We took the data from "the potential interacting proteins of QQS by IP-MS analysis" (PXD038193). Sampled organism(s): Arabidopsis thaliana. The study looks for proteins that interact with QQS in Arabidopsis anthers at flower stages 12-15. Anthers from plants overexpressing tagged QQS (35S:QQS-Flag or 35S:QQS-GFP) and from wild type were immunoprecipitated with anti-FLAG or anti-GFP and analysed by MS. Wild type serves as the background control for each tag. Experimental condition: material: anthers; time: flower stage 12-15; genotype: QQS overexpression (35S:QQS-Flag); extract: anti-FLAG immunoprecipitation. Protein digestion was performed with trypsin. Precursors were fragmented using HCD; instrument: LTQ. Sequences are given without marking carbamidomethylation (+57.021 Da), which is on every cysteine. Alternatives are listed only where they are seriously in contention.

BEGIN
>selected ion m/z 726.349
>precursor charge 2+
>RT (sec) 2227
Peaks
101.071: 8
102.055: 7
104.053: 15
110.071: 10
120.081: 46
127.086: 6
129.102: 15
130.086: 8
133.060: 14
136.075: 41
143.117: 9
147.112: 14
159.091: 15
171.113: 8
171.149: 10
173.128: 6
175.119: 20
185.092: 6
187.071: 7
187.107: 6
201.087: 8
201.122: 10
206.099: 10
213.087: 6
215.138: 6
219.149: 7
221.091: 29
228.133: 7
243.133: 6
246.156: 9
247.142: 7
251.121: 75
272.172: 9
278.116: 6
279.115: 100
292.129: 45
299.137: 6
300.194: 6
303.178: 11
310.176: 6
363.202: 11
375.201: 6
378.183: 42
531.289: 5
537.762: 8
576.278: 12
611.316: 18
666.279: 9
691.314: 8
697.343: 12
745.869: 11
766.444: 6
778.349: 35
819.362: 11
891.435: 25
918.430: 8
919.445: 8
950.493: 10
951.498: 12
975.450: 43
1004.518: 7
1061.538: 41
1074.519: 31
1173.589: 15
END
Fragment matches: [(147.112, "y1"), (310.176, "y2"), (576.278, "y4"), (819.362, "y6"), (918.430, "y7"), (975.450, "y8"), (1074.519, "y9"), (537.762, "y9^2"), (1173.589, "y10"), (279.115, "b2"), (378.183, "b3"), (129.102, "y1-18"), (130.086, "y1-17"), (251.121, "a2"), (219.149, "internal-FV-28"), (247.142, "internal-FV"), (102.055, "imm. E"), (104.053, "imm. M"), (110.071, "imm. H"), (120.081, "imm. F"), (136.075, "imm. Y")]
Candidate: MFVVGVNEHEYK [99%]
Mods: none; Share of listed intensity explained: 51%; Cleavages seen: 8 of 11; Observed mass: 1450.683 Da; Residues the ladder does not order: M1-F2, N7-E8, H9-E10